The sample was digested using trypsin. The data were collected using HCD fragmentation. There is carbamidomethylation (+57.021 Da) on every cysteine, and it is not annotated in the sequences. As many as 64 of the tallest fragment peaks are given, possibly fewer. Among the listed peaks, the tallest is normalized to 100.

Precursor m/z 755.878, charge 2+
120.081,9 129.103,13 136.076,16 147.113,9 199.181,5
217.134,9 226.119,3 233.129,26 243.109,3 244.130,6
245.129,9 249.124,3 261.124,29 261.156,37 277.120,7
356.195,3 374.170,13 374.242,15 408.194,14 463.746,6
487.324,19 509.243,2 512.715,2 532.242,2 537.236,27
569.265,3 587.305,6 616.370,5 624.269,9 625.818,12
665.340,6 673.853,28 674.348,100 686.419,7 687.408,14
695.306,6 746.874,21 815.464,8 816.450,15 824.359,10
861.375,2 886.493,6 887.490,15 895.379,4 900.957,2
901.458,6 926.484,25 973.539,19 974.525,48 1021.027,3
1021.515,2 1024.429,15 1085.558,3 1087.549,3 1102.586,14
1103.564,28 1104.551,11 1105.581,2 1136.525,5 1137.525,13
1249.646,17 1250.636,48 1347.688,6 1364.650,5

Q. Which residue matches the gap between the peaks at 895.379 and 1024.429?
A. The separation is 129.050, consistent with glutamine (Q) with deamidation at residue mass 129.043.

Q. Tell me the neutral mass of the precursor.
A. Using (m/z − 1.00728) × 2, the mass is 1509.741 Da.

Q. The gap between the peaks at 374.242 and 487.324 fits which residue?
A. The observed gap, 113.082, agrees with the residue mass of leucine or isoleucine (L/I), 113.084.

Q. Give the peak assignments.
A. y1 = 147.113 | y2 = 261.156 | y3 = 374.242 | y4 = 487.324 | y5 = 616.370 | y6 = 687.408 | y7 = 816.450 | y8 = 887.490 | y9 = 974.525 | y10 = 1103.564 | y11 = 1250.636 | y11^2+ = 625.818 | y12 = 1347.688 | y12^2+ = 674.348 | b2 = 261.124 | b3 = 408.194 | b4 = 537.236 | b5 = 624.269 | b6 = 695.306 | b7 = 824.359 | b8 = 895.379 | b9 = 1024.429 | b10 = 1137.525 | b12 = 1364.650 | y1-H2O = 129.103 | y2-NH3 = 244.130 | y10-H2O = 1085.558 | y12-H2O^2+ = 665.340 | a2 = 233.129 | a4 = 509.243 | precursor-H2O^2+ = 746.874 | int PF-CO = 217.134 | int PF = 245.129 | int FE-CO = 249.124 | int FE = 277.120 | int PFE = 374.170 | int PFESA = 532.242 | Imm-F = 120.081 | Imm-Y = 136.076

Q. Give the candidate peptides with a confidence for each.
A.
- YPFESAEAQ[Deamidated]LLNK - very high

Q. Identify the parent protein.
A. Ribonucleoside-diphosphate reductase large subunit (RRM1, P23921), residues 517 to 529.

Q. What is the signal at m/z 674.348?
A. Assignment for m/z 674.348: y12^2+, i.e. the last 12 residues (PFESAEAQLLNK), charge 2+.

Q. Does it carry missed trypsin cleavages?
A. No site was missed.